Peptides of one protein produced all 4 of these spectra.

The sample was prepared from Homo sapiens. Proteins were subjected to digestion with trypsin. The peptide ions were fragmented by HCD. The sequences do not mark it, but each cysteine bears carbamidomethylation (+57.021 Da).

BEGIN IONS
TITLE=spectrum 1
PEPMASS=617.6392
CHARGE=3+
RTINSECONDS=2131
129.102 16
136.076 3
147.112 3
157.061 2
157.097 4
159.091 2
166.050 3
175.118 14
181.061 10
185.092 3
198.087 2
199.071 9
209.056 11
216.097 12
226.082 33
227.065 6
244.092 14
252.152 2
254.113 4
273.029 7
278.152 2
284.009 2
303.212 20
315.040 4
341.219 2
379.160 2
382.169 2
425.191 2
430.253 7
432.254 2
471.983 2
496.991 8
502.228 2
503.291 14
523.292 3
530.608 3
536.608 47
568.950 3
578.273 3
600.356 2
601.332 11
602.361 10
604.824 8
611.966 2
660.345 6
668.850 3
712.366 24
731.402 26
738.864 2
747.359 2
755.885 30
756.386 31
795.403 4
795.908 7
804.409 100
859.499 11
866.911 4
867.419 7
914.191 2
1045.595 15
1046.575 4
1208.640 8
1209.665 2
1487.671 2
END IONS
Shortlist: {"ENPSSQYWKEVAEKR": "99%"}
Fragment ions:
mz,ion
175.118,y1+
303.212,y2+
432.254,y3+
503.291,y4+
252.152,y4++
602.361,y5+
731.402,y6+
859.499,y7+
430.253,y7++
523.292,y8++
1208.640,y9+
604.824,y9++
668.850,y10++
712.366,y11++
755.885,y12++
804.409,y13++
536.608,y13+++
244.092,b2+
660.345,y10-NH3++
795.403,y13-H2O++
795.908,y13-NH3++
226.082,b2-H2O+
227.065,b2-NH3+
216.097,a2+
611.966,precursor-NH3+++
157.097,int. PS-CO
185.092,int. PS
379.160,int. SQY
136.076,imm(Y)
159.091,imm(W)
756.386,y12++ iso1

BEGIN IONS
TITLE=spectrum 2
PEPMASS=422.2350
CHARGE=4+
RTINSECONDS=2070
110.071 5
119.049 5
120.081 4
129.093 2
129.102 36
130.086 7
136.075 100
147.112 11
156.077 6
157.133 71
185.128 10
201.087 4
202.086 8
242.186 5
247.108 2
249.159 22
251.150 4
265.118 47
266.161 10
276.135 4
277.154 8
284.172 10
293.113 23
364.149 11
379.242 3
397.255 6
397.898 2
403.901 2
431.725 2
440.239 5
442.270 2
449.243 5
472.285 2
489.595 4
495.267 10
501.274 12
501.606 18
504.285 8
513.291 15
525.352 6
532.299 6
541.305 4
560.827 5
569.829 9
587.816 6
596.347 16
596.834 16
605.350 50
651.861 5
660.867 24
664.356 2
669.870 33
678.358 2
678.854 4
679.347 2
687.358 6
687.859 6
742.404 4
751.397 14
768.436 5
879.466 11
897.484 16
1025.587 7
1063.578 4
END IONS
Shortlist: {"ALYEALKENEKLHK": "99%"}
Fragment ions:
mz,ion
147.112,y1+
284.172,y2+
397.255,y3+
525.352,y4+
768.436,y6+
897.484,y7+
449.243,y7++
513.291,y8++
569.829,y9++
605.350,y10++
403.901,y10+++
669.870,y11++
751.397,y12++
501.274,y12+++
185.128,b2+
129.102,y1-H2O+
130.086,y1-NH3+
266.161,y2-H2O+
379.242,y3-H2O+
879.466,y7-H2O+
440.239,y7-H2O++
504.285,y8-H2O++
560.827,y9-H2O++
596.347,y10-H2O++
596.834,y10-NH3++
660.867,y11-H2O++
742.404,y12-H2O++
157.133,a2+
201.087,int. EA
242.186,int. LK
249.159,int. LY-CO
251.150,int. LH
265.118,int. YE-CO
277.154,int. LY
293.113,int. YE
364.149,int. YEA
110.071,imm(H)
136.075,imm(Y)
501.606,y12+++ iso1

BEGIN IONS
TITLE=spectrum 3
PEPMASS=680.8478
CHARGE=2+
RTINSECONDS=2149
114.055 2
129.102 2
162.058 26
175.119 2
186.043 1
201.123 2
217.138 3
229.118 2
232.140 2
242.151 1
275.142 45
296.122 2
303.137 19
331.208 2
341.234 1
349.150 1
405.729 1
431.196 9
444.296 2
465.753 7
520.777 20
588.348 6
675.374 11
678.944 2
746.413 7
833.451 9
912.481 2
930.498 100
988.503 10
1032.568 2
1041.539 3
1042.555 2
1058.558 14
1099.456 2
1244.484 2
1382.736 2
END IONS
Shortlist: {"[+42.0106]-M[+15.9949]IQPSASGSLVGR": "99%"}
Fragment ions:
mz,ion
175.119,y1+
232.140,y2+
331.208,y3+
444.296,y4+
588.348,y6+
675.374,y7+
746.413,y8+
833.451,y9+
930.498,y10+
465.753,y10++
1058.558,y11+
303.137,b2+
431.196,b3+
912.481,y10-H2O+
1041.539,y11-NH3+
520.777,y11-H2O++
162.058,a1+
275.142,a2+
201.123,int. SL
242.151,int. IQ

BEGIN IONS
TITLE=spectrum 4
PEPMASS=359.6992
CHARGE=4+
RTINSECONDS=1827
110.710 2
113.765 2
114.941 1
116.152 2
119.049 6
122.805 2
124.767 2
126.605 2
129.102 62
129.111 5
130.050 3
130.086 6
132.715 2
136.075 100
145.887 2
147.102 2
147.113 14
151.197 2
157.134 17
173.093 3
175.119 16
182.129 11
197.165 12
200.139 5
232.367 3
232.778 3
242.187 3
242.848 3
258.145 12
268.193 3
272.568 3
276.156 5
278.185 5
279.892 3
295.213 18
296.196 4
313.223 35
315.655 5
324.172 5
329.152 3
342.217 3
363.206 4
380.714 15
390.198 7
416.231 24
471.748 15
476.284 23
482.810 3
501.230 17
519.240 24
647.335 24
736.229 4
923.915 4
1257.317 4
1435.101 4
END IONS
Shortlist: {"KALYEALKENEK": "99%"}
Fragment ions:
mz,ion
147.113,y1+
276.156,y2+
390.198,y3+
519.240,y4+
647.335,y5+
324.172,y5++
380.714,y6++
416.231,y7++
200.139,b2+
313.223,b3+
476.284,b4+
129.102,y1-H2O+
130.086,y1-NH3+
258.145,y2-H2O+
501.230,y4-H2O+
315.655,y5-NH3++
471.748,y8-H2O++
182.129,b2-H2O+
295.213,b3-H2O+
296.196,b3-NH3+
242.187,int. LK
136.075,imm(Y)

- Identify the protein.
  Geminin (GMNN, O75496).

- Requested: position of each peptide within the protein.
  MIQPSASGSLVGR (28-40), ENPSSQYWKEVAEKR (92-106), KALYEALKENEK (108-119), ALYEALKENEKLHK (109-122).

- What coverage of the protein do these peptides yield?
  43 of 209 amino acid residues (21%).